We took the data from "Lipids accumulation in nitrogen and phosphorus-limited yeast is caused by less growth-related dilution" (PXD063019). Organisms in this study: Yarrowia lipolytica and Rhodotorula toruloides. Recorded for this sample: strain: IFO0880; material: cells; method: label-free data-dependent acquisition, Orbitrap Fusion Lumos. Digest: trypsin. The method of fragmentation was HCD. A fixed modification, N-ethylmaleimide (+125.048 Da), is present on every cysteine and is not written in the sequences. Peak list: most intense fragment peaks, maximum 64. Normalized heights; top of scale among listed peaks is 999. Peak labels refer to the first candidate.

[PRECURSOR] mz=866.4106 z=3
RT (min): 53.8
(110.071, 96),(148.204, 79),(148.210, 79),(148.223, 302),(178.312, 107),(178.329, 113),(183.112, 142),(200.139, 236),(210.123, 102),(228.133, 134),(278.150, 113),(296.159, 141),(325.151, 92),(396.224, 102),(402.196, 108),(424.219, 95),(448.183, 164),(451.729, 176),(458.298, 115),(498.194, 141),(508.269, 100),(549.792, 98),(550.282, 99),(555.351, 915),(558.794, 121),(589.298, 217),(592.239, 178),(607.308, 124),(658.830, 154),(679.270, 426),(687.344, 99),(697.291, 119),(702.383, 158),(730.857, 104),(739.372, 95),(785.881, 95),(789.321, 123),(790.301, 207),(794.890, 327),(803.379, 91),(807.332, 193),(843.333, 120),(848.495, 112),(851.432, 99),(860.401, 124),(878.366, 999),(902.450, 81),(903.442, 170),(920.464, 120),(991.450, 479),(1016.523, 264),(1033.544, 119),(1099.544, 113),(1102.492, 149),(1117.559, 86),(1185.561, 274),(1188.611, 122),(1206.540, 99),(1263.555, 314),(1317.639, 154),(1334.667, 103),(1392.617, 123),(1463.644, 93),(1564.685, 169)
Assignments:
448.183,y(3)
592.239,y(5)
679.270,y(6)
807.332,y(7)
878.366,y(8)
991.450,y(9)
1206.540,y(11)
1263.555,y(12)
1392.617,y(13)
1463.644,y(14)
1564.685,y(15)
1185.561,y(22)++
228.133,b(2)
920.464,b(8)
1033.544,b(9)
1334.667,b(12)
789.321,y(7)-H2O
790.301,y(7)-NH3
1102.492,y(10)-NH3
210.123,b(2)-H2O
325.151,b(3)-NH3
424.219,b(4)-NH3
803.379,b(7)-H2O
402.196,b(7)-H2O++
902.450,b(8)-H2O
903.442,b(8)-NH3
451.729,b(8)-H2O++
1016.523,b(9)-NH3
508.269,b(9)-H2O++
1117.559,b(10)-NH3
558.794,b(10)-H2O++
1188.611,b(11)-NH3
1317.639,b(12)-NH3
658.830,b(12)-H2O++
687.344,b(13)-H2O++
730.857,b(14)-H2O++
794.890,b(15)-H2O++
851.432,b(16)-H2O++
200.139,a(2)
860.401,p-H2O+++
110.071,immonium H
Ranked matches:
1) QVNVDQHVLTAEGSQIAQSGSHEY (99%)
Elemental formula: C109H169N33O41; Explained intensity: 67%; Protein: phenylalanine--tRNA ligase (FGENESH: predicted gene_2.491, A0A0K3CE56); Position in protein: 82-105; Taxon: Rhodotorula toruloides; Precursor neutral mass: 2596.210 Da